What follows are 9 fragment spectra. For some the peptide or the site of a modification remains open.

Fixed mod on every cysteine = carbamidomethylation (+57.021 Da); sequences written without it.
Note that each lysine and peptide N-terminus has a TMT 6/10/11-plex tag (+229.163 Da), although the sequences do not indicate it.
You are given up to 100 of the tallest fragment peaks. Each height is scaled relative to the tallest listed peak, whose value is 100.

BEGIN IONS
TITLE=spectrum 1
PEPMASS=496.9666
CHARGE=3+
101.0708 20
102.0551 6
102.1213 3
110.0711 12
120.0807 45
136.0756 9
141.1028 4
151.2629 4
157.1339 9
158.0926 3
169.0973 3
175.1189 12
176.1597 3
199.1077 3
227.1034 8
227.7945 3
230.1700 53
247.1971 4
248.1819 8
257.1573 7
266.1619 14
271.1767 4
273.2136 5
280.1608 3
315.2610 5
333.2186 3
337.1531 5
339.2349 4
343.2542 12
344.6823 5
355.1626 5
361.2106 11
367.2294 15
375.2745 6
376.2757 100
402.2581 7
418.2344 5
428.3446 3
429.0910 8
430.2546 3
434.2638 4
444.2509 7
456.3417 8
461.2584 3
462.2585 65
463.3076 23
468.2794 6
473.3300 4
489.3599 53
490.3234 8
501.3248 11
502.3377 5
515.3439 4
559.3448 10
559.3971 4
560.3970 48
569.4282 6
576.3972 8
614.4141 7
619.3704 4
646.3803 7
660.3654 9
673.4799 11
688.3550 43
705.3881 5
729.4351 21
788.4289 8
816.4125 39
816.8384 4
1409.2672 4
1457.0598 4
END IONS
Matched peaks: 376.28 (y1) | 462.26 (b2) | 230.17 (whole tag) | 489.36 (y2) | 560.40 (y3) | 688.36 (b4) | 816.41 (b5) | 101.07 (Q immonium) | 361.21 (b1) | 673.48 (y4) | 227.10 (int(PE)) | 444.25 (b2-18) | 102.06 (E immonium) | 355.16 (int(PEQ)) | 337.15 (int(PEQ-18)) | 434.26 (a2) | 333.22 (a1) | 199.11 (int(TP))
Candidate: MTPEQLAIK - 99%
Modifications: only the fixed ones
Elemental formula: C61[13C]8H119N13[15N]2O18S
Calculated monoisotopic mass: 1487.8787 Da
Observed mass: 1487.878 Da

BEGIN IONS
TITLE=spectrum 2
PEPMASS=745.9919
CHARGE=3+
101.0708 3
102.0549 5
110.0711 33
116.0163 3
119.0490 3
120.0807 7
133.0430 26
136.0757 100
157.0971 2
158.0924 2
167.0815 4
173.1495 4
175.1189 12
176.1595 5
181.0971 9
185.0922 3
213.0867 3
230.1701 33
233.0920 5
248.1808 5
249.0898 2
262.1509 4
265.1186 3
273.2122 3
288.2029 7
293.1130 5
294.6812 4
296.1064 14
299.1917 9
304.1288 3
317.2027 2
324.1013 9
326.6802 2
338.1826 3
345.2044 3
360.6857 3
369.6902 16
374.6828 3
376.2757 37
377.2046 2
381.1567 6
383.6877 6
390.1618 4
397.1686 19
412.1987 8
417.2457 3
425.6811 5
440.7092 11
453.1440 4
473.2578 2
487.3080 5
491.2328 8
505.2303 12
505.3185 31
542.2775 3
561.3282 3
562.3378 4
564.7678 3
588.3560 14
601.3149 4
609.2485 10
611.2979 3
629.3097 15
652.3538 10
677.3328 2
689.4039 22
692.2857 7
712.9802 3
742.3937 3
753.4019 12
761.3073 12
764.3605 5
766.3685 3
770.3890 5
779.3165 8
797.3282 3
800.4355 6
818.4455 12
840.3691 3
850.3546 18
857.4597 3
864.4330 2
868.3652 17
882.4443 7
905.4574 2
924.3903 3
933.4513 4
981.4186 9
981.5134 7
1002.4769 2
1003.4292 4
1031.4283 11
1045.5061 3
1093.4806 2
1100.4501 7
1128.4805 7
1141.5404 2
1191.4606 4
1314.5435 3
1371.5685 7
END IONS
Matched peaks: 136.08 (Y immonium) | 376.28 (y1) | 230.17 (whole tag) | 505.32 (y2) | 133.04 (C(cam) immonium) | 689.40 (y4-64) | 397.17 (b1) | 850.35 (b6-18) | 868.37 (b6) | 588.36 (y3-64) | 753.40 (y4) | 818.45 (y5-64) | 1031.43 (b7) | 652.35 (y3) | 609.25 (b3) | 779.32 (b5-18) | 981.51 (y6-64) | 882.44 (y5) | 692.29 (b4-18) | 487.31 (y2-18) | 102.05 (E immonium) | 770.39 (b6-98) | 933.45 (b7-98) | 1003.43 (a7) | 1191.46 (b8) | 294.68 (y3-64^2) | 453.14 (int(CYE)) | 345.20 (y4-64^2) | 797.33 (b5) | 1045.51 (y6) | 840.37 (a6) | 326.68 (y3^2) | 377.20 (y4^2) | 864.43 (y5-18) | 1093.48 (b8-98) | 1141.54 (y7-64)
Candidate: S[+79.9663]PDTSAYCYETM[+15.9949]EK - 99%
Modifications: phosphorylation on S1 and oxidation on M12
Elemental formula: C86[13C]8H145N18[15N]2O36PS2
Calculated monoisotopic mass: 2234.9518 Da
Taxon: Rattus norvegicus
Observed mass: 2234.954 Da

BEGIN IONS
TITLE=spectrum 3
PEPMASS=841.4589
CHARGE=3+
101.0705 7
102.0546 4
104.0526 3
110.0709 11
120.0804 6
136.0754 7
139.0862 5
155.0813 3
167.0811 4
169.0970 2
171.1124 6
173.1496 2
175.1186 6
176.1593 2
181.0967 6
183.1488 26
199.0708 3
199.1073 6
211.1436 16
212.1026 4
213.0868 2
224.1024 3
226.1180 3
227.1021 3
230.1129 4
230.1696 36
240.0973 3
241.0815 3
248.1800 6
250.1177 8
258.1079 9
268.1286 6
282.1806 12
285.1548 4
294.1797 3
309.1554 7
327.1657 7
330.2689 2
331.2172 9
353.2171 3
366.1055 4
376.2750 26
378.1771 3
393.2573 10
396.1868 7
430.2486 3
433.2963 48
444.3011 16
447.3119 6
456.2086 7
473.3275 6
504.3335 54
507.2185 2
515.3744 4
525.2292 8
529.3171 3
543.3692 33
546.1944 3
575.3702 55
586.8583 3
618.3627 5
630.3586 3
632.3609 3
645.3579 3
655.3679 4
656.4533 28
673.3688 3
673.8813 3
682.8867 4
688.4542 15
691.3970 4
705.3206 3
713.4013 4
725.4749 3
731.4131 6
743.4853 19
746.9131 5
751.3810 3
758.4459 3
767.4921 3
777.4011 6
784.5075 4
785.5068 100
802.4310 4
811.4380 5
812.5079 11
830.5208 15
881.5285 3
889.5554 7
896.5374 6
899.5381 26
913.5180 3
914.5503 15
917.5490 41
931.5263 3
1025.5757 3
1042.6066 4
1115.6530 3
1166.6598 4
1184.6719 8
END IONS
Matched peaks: 785.51 (y6) | 575.37 (y4) | 504.33 (y3) | 433.30 (y2) | 917.55 (b7) | 230.17 (whole tag) | 543.37 (b3) | 656.45 (b4) | 376.28 (y1) | 183.15 (int(PL-28)) | 899.54 (b7-18) | 743.49 (b5) | 444.30 (b2) | 211.14 (int(PL)) | 914.55 (y7) | 688.45 (y5) | 830.52 (b6) | 282.18 (int(PLA)) | 812.51 (b6-18) | 393.26 (y6^2) | 331.22 (b1) | 258.11 (int(QE)) | 1184.67 (b10-98) | 101.07 (Q immonium) | 889.56 (a7) | 456.21 (int(PTQE)) | 327.17 (int(PTQ)) | 309.16 (int(PTQ-18)) | 171.11 (int(PT-28)) | 181.10 (int(PT-18)) | 896.54 (y7-18) | 199.11 (int(PT)) | 230.11 (int(TQ)) | 366.11 (int(PTS[+79.9663])) | 515.37 (a3) | 212.10 (int(TQ-18)) | 655.37 (y11-98^2) | 102.05 (E immonium) | 1042.61 (y8) | 725.47 (b5-18) | 240.10 (int(QE-18)) | 227.10 (int(EP)) | 1025.58 (y8-17) | 1115.65 (b9) | 353.22 (int(PLAA))
Candidate: TLVLSSSPTS[+79.9663]PTQEPLAAGK - 95%
Modifications: phosphorylation on S10
Elemental formula: C102[13C]8H187N24[15N]2O38P
Calculated monoisotopic mass: 2521.3446 Da
Taxon: Rattus norvegicus
Observed mass: 2521.355 Da

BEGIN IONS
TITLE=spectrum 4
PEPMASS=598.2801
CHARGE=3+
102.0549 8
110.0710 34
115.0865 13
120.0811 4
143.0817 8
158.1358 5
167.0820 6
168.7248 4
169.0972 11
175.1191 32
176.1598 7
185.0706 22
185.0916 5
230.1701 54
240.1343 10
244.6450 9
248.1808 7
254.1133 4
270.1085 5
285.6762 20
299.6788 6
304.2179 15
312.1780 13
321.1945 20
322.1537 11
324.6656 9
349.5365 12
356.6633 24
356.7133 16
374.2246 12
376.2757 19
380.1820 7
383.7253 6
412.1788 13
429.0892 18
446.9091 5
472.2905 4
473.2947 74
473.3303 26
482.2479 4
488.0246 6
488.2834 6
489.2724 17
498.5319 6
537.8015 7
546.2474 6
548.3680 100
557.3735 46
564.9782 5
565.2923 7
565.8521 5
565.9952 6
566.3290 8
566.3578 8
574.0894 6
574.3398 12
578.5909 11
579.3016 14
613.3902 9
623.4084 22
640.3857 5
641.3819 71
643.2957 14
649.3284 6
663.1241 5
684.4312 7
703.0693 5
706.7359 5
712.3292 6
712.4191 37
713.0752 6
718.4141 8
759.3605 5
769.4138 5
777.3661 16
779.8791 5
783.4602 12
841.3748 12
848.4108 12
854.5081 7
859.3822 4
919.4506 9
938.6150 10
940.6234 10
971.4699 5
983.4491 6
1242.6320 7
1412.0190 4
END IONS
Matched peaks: 473.29 (b3) | 641.38 (b5) | 230.17 (whole tag) | 712.42 (b6) | 110.07 (H immonium) | 175.12 (y1) | 356.66 (y6-98^2) | 643.30 (y5) | 579.30 (y5-64) | 312.18 (y2) | 783.46 (b7) | 841.37 (y7-98) | 374.22 (b2) | 322.15 (y5^2) | 240.13 (int(PAA)) | 613.39 (a5) | 102.05 (E immonium) | 854.51 (b8) | 712.33 (y6-98) | 983.45 (y9-98) | 546.25 (y4) | 482.25 (y4-64)
Candidate: GSVPAAAAES[+79.9663]PSM[+15.9949]HR - 99%
Modifications: phosphorylation on S10 and oxidation on M13
Elemental formula: C68[13C]4H119N21[15N]O27PS
Calculated monoisotopic mass: 1791.8178 Da
Taxon: Rattus norvegicus
Observed mass: 1791.818 Da

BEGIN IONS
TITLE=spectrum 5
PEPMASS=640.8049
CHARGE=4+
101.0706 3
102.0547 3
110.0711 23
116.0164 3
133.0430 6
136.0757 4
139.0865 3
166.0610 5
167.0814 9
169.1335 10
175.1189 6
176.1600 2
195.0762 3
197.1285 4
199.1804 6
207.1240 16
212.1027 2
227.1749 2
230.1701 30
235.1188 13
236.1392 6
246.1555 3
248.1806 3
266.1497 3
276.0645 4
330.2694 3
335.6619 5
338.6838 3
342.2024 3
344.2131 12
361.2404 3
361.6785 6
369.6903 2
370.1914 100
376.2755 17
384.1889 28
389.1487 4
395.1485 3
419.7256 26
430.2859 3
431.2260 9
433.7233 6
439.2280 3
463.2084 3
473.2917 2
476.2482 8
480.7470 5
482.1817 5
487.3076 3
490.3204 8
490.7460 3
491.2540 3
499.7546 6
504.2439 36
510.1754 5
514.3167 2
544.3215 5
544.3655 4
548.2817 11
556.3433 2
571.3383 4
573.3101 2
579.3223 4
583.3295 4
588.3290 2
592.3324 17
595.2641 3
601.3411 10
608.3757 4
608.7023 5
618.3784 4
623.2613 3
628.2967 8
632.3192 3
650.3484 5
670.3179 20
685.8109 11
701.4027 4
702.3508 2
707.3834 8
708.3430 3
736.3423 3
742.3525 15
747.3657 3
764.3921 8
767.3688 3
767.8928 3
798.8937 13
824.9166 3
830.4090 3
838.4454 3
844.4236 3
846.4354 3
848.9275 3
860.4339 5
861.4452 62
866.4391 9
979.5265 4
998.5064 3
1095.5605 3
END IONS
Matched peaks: 861.45 (y5) | 504.24 (b2) | 230.17 (whole tag) | 110.07 (H immonium) | 670.32 (b4-98) | 376.28 (y1) | 742.35 (y10^2) | 798.89 (y11^2) | 344.21 (b1) | 685.81 (y9^2) | 548.28 (y7^2) | 431.23 (y5^2) | 866.44 (b6-98) | 764.39 (y4) | 628.30 (y8^2) | 490.32 (y2) | 476.25 (a2) | 499.75 (y6^2) | 133.04 (C(cam) immonium) | 650.35 (y3) | 510.18 (int(DCPH)) | 979.53 (b7-98) | 389.15 (int(IDC)) | 844.42 (y5-17) | 1095.56 (y7) | 342.20 (int(LID)) | 998.51 (y6) | 767.37 (b5-98) | 747.37 (y4-17) | 395.15 (int(CPH)) | 473.29 (y2-17)
Candidate: NCPS[+79.9663]PVLIDCPHPNCNK - 99%
Modifications: phosphorylation on S4
Elemental formula: C99[13C]8H173N28[15N]2O34PS3
Calculated monoisotopic mass: 2559.1839 Da
Taxon: Rattus norvegicus
Observed mass: 2559.190 Da

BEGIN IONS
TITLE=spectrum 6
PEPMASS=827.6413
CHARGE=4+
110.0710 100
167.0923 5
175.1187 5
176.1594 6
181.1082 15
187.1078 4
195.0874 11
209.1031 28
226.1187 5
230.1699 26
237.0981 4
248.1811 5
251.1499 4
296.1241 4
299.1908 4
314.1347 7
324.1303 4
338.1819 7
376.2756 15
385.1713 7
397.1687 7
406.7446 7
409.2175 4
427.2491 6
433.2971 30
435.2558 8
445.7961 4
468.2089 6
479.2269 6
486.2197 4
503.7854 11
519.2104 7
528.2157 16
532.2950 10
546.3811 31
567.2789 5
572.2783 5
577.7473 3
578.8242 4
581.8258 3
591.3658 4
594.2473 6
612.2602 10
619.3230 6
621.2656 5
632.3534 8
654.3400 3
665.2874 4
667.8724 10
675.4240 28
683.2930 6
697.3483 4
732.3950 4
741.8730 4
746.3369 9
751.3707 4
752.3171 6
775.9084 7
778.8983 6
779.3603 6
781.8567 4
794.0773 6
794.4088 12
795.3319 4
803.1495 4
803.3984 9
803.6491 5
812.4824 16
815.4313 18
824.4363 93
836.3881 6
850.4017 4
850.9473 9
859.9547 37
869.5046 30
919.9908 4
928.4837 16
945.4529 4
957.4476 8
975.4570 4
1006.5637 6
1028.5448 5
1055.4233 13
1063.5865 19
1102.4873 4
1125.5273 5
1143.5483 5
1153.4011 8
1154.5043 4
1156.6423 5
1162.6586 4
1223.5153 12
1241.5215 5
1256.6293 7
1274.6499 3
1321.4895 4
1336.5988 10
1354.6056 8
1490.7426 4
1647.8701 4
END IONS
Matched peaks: 110.07 (H immonium) | 824.44 (y14^2) | 859.95 (y15^2) | 546.38 (y3) | 433.30 (y2) | 869.50 (y6) | 209.10 (int(HA)) | 675.42 (y4) | 230.17 (whole tag) | 1063.59 (y8) | 815.43 (y14-18^2) | 812.48 (y5) | 928.48 (y16^2) | 181.11 (int(HA-28)) | 376.28 (y1) | 1055.42 (b8-98) | 195.09 (int(GH)) | 503.79 (y7^2) | 667.87 (y11^2) | 532.30 (y8^2) | 612.26 (b3) | 746.34 (b12-98^2) | 803.40 (p-98^4 13C) | 850.95 (y15-18^2) | 435.26 (y6^2) | 632.35 (y10^2) | 1153.40 (b8) | 1354.61 (b11-98) | 775.91 (y13^2) | 385.17 (int(APSE)) | 406.74 (y5^2) | 314.13 (int(PSE)) | 397.17 (b1) | 338.18 (int(SIH)) | 619.32 (y16^3) | 1006.56 (y7) | 427.25 (b2-98) | 683.29 (b4) | 752.32 (b5-98) | 594.25 (b3-18) | 167.09 (int(GH-28)) | 803.65 (p-98^4 13C2) | 1028.54 (y18^2) | 1241.52 (b10-98) | 251.15 (int(IH)) | 324.13 (int(GHE)) | 409.22 (int(SIHA)) | 665.29 (b4-18) | 732.40 (y12^2) | 1647.87 (y14) | 781.86 (b13-98^2) | 1321.49 (b10-18) | 296.12 (int(PSE-18)) | 803.15 (p-98^4) | 187.11 (int(VS)) | 795.33 (b12^2) | 1162.66 (y9) | 486.22 (int(PSEAT)) | 581.83 (y9^2)
Candidate: S[+79.9663]QSAS[+79.9663]STDVSIHAPSEATVGHGHELGK - 70%; S[+79.9663]QS[+79.9663]ASSTDVSIHAPSEATVGHGHELGK - 15%; S[+79.9663]QSASS[+79.9663]TDVSIHAPSEATVGHGHELGK - 10%
Same sequence; the site is what is uncertain.
Observed mass: 3306.536 Da

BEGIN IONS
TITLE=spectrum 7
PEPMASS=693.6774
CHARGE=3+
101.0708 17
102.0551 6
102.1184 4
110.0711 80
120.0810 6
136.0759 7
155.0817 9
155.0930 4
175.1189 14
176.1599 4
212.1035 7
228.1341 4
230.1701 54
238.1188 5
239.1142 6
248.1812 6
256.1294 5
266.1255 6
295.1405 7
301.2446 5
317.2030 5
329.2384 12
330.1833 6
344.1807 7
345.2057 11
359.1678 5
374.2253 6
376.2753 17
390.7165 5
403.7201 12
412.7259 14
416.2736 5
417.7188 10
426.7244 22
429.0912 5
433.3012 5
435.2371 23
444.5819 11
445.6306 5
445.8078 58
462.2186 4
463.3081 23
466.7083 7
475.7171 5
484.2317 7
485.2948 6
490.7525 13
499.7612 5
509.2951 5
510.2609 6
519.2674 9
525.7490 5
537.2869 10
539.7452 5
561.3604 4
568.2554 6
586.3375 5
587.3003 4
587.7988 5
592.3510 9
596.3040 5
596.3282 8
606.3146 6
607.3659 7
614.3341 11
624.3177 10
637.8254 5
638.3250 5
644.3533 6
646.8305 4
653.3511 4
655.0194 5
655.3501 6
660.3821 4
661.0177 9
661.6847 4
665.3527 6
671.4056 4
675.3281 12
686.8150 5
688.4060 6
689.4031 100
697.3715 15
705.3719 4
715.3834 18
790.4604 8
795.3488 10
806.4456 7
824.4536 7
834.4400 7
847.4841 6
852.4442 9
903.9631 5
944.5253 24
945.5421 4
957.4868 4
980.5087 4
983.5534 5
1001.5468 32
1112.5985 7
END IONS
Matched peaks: 689.40 (y4) | 110.07 (H immonium) | 230.17 (whole tag) | 1001.55 (y8) | 944.53 (y7) | 463.31 (y2) | 426.72 (b6-98^2) | 715.38 (b5-98) | 376.28 (y1) | 101.07 (Q immonium) | 490.75 (b7-98^2) | 329.24 (b1) | 345.21 (y4^2) | 614.33 (b4-98) | 795.35 (b5-18) | 661.02 (p-98^3) | 592.35 (y3) | 852.44 (b6-98) | 155.08 (int(GP)) | 519.27 (b8-98^2) | 790.46 (y5) | 212.10 (int(GPG)) | 466.71 (b6-18^2) | 485.29 (b3-98) | 568.26 (b8^2) | 847.48 (y6) | 239.11 (int(TH)) | 266.13 (int(HQ)) | 102.06 (E immonium) | 301.24 (a1) | 475.72 (b6^2) | 416.27 (b2) | 238.12 (int(PGT-18)) | 256.13 (int(PGT)) | 596.30 (b10-98^2) | 686.82 (b11-18^2) | 539.75 (b7^2) | 646.83 (b11-98^2) | 980.51 (b7-98)
Candidate: VSS[+79.9663]ETHQGPGTPESK - 85%; VS[+79.9663]SETHQGPGTPESK - 5%; VSSET[+79.9663]HQGPGTPESK - 5%
Same sequence; the site is what is uncertain.
Modifications: phosphorylation on S3
Elemental formula: C79[13C]8H142N21[15N]2O33P
Calculated monoisotopic mass: 2078.0087 Da
Taxon: Rattus norvegicus
Observed mass: 2078.010 Da

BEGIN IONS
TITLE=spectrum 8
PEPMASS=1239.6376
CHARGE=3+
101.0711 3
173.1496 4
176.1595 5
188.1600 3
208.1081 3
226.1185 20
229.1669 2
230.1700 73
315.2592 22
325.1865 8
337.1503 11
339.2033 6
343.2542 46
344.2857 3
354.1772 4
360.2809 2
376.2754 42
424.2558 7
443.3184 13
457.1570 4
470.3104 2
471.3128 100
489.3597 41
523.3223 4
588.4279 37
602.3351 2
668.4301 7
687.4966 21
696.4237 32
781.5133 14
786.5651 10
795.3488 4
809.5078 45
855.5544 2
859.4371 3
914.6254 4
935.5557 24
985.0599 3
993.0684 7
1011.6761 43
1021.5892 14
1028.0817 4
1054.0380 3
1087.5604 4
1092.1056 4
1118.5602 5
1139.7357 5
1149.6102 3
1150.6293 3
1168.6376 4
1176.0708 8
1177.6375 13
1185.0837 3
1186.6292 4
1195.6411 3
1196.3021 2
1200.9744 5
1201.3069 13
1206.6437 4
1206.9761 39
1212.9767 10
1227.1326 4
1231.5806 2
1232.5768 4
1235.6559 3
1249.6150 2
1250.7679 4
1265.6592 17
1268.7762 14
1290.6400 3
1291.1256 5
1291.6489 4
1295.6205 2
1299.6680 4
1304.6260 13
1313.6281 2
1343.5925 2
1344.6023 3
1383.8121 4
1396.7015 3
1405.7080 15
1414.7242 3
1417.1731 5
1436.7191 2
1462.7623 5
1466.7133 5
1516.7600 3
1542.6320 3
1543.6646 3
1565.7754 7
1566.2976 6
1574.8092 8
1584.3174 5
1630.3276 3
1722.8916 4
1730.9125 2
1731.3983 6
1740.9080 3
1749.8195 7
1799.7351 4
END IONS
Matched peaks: 471.31 (b2) | 230.17 (whole tag) | 343.25 (b1) | 809.51 (b5) | 1011.68 (y7) | 376.28 (y1) | 489.36 (y2) | 1206.98 (p-98^3) | 588.43 (y3) | 696.42 (b4) | 935.56 (y12^2) | 315.26 (a1) | 687.50 (y4) | 226.12 (int(QP)) | 1265.66 (b9) | 1405.71 (y21-98^2) | 1268.78 (y9) | 781.51 (a5) | 1021.59 (b7) | 1304.63 (b19-98^2) | 443.32 (a2) | 1177.64 (y17-98^2) | 786.57 (y5) | 325.19 (int(PQV)) | 1574.81 (y24-98^2) | 1176.07 (b17-98^2) | 424.26 (int(PQVV)) | 668.43 (a4) | 993.07 (y13^2) | 1565.78 (b12) | 1749.82 (b14-98) | 339.20 (int(PQL)) | 1466.71 (b22-98^2) | 1118.56 (b16-98^2) | 1417.17 (b21-98^2) | 1139.74 (y8) | 457.16 (int(PDED)) | 1250.77 (y9-18) | 1383.81 (y10) | 1299.67 (y19-98^2) | 523.32 (int(PQVVV)) | 354.18 (int(QPQ)) | 914.63 (y6) | 1092.11 (y15-98^2) | 1150.63 (b8) | 1054.04 (b15-98^2) | 101.07 (Q immonium) | 1344.60 (b19-18^2) | 1436.72 (b11) | 602.34 (int(DKE))
Candidate: IQPQLPDEDGNES[+79.9663]DKEDEQPQVVVLK - 99%
Modifications: phosphorylation on S13
Elemental formula: C149[13C]12H262N36[15N]3O58P
Calculated monoisotopic mass: 3715.8802 Da
Observed mass: 3715.891 Da

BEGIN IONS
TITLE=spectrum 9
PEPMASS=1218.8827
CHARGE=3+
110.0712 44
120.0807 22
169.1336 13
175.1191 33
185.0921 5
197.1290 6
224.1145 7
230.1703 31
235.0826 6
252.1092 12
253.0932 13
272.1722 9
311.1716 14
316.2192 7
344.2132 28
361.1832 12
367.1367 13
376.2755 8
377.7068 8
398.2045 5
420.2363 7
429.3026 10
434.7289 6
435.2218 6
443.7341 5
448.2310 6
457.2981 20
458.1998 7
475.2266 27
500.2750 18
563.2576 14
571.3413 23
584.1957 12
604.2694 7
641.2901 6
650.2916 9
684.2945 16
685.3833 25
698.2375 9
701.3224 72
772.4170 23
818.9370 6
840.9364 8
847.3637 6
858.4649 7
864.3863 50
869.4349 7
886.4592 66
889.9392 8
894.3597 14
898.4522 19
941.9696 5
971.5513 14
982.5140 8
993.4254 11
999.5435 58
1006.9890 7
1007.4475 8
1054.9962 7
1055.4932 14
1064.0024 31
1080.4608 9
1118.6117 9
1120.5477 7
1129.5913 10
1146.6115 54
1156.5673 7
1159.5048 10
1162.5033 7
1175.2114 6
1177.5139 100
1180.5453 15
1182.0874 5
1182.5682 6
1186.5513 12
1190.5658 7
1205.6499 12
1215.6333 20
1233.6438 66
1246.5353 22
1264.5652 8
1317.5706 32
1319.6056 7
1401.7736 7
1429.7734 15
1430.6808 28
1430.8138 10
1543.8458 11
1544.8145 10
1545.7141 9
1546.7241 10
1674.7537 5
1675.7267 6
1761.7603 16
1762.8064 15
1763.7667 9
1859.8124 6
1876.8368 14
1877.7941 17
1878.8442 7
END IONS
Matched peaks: 1177.51 (y10) | 701.32 (y6) | 1233.64 (b9) | 886.46 (b6) | 999.54 (b7) | 1146.61 (b8) | 864.39 (y7) | 110.07 (H immonium) | 175.12 (y1) | 1317.57 (y12-98) | 230.17 (whole tag) | 1064.00 (b17^2) | 344.21 (b1) | 475.23 (y4) | 685.38 (b4) | 772.42 (b5) | 571.34 (b3) | 1246.54 (y11-98) | 120.08 (F immonium) | 457.30 (b2) | 1215.63 (b9-18) | 898.45 (b14^2) | 684.29 (y6-17) | 1761.76 (y16-98) | 1429.77 (b11) | 563.26 (int(PVNHD)) | 971.55 (a7) | 1055.49 (b17-17^2) | 311.17 (int(PVN)) | 367.14 (int(NHD)) | 253.09 (int(HD)) | 169.13 (int(PV-28)) | 252.11 (int(NH)) | 1205.65 (a9) | 361.18 (y3) | 993.43 (y8) | 429.30 (a2) | 1129.59 (b8-17) | 1159.50 (y10-18) | 1118.61 (a8) | 1080.46 (y9) | 650.29 (int(PVNHDS)) | 840.94 (b13^2) | 889.94 (b14-17^2) | 982.51 (b7-17) | 869.43 (b6-17) | 1120.55 (b18^2) | 1162.50 (y21-98^2) | 604.27 (y5) | 1055.00 (b17-18^2) | 224.11 (int(NH-28)) | 458.20 (y4-17) | 316.22 (a1) | 1190.57 (b20-98^2) | 858.46 (a6) | 1401.77 (a11) | 448.23 (int(PVNH)) | 847.36 (y7-17) | 197.13 (int(PV)) | 398.20 (int(SPVN)) | 941.97 (b15^2) | 185.09 (int(SP))
Candidate: NLNNSNLFSPVNHDSEDLAS[+79.9663]PSEYPENGER - 99%
Modifications: phosphorylation on S20
Elemental formula: C148[13C]4H230N42[15N]O60P
Calculated monoisotopic mass: 3653.6110 Da
Taxon: Rattus norvegicus
Observed mass: 3653.626 Da

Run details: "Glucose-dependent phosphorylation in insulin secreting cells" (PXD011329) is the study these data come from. The material is from Rattus norvegicus. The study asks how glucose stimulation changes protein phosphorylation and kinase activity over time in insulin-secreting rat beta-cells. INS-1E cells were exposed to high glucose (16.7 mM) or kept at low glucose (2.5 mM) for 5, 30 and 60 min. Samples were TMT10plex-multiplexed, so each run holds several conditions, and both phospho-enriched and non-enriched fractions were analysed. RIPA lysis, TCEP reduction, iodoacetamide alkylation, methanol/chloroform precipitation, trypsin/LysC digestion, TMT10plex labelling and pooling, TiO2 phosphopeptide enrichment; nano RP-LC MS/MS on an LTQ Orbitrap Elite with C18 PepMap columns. Digested with trypsin. Mass spectrometer used: LTQ Orbitrap Elite.